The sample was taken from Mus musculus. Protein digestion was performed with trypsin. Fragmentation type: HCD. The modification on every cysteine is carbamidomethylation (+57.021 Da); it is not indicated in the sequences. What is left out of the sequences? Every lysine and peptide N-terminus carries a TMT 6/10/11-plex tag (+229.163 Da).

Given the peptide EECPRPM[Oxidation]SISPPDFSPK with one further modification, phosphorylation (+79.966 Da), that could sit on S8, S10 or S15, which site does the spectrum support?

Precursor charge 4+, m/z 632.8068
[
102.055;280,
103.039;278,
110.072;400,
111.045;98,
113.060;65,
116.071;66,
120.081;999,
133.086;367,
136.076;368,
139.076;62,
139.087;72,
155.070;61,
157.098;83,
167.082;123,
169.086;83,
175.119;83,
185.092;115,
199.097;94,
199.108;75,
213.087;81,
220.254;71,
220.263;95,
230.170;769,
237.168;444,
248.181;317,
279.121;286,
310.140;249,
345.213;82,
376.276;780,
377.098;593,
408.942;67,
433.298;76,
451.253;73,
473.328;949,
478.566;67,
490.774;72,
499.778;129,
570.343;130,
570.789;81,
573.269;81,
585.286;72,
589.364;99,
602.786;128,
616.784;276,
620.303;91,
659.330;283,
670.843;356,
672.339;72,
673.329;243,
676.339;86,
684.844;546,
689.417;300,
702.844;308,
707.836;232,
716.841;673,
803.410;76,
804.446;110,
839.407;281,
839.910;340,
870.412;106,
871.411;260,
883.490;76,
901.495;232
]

What is seen for b10++ at 716.841 and b13++ at 871.411 fits S15 and does not fit S10. Ion evidence (b8++ at 616.784, b10++ at 716.841 and b13++ at 871.411) fits S15, not S8. Assigned site S15: EECPRPM[Oxidation]SISPPDFS[Phospho]PK.

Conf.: near certain
Annotated peaks:
120.081	F immonium
473.328	y2+
376.276	y1+
230.170	cleaved tag
716.841	b10++
237.168	y2++
689.417	y4-H3PO4+
102.055	E immonium
616.784	b8++
871.411	b13++
310.140	int. PPD
673.329	b9++
707.836	b10-H2O++
901.495	y6-H3PO4+
499.778	y7-H3PO4++
167.082	int. SP-H2O
185.092	int. SP
804.446	y5-H3PO4+
157.098	int. SP-CO
345.213	y4-H3PO4++
213.087	int. PD
573.269	b7++
451.253	y6-H3PO4++